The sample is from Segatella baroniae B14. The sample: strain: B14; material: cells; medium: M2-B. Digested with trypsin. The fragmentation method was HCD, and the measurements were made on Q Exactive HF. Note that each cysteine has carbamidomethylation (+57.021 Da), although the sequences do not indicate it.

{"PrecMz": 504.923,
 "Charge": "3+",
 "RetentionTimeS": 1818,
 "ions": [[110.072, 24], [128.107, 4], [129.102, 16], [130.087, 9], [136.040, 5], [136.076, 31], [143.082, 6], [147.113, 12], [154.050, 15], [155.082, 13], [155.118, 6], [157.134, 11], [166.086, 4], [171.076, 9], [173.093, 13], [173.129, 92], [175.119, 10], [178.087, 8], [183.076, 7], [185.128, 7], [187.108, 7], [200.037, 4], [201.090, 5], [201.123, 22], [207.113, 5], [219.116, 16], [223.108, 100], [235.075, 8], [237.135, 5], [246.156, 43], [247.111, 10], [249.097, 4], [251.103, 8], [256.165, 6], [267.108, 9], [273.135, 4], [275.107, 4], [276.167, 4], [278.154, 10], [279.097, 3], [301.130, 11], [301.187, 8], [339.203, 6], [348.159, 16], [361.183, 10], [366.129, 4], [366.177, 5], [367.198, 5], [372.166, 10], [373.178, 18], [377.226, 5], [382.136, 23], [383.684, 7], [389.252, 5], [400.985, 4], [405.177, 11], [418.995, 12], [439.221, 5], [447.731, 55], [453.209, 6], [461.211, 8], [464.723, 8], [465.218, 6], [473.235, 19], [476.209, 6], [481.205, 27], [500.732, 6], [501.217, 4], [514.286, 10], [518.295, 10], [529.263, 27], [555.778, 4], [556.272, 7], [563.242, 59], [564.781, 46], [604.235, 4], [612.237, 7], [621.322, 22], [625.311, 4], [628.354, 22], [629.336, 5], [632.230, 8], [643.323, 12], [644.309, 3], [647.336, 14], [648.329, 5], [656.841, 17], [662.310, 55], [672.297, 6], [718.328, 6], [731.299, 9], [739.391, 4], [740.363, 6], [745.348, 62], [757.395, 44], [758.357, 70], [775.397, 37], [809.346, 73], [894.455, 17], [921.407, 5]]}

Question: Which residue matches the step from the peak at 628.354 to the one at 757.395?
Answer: The residue matching the gap of 129.041 is glutamate (E), residue mass 129.043.

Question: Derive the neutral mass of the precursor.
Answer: By the relation M = (m/z − 1.00728) × 3, M is 1511.747 Da.

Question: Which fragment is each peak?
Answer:
mz,ion
147.113,y(1)
301.187,y(3)
628.354,y(6)
757.395,y(7)
894.455,y(8)
447.731,y(8)^2
529.263,y(9)^2
564.781,y(10)^2
621.322,y(11)^2
656.841,y(12)^2
201.090,b(2)
129.102,y(1)-H2O
130.087,y(1)-NH3
187.108,y(2)-NH3
739.391,y(7)-H2O
740.363,y(7)-NH3
439.221,y(8)-NH3^2
555.778,y(10)-H2O^2
556.272,y(10)-NH3^2
648.329,y(12)-NH3^2
183.076,b(2)-H2O
367.198,b(4)-H2O
173.093,a(2)
256.165,internal AAL
372.166,internal AYH
110.072,imm(H)
136.076,imm(Y)

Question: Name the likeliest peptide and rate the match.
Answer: EAALAYHENGRPGK
Estimated probability: 0.99
Likely co-fragmented peptide: TVM[Oxidation]VSDDAR, charge 2, m/z 505.23; its peaks: y(1) 175.119, b(2) 201.123, y(2) 246.156, b(3) 348.159, y(3) 361.183, y(4) 476.209, y(5) 563.242, y(6) 662.310, y(7) 809.346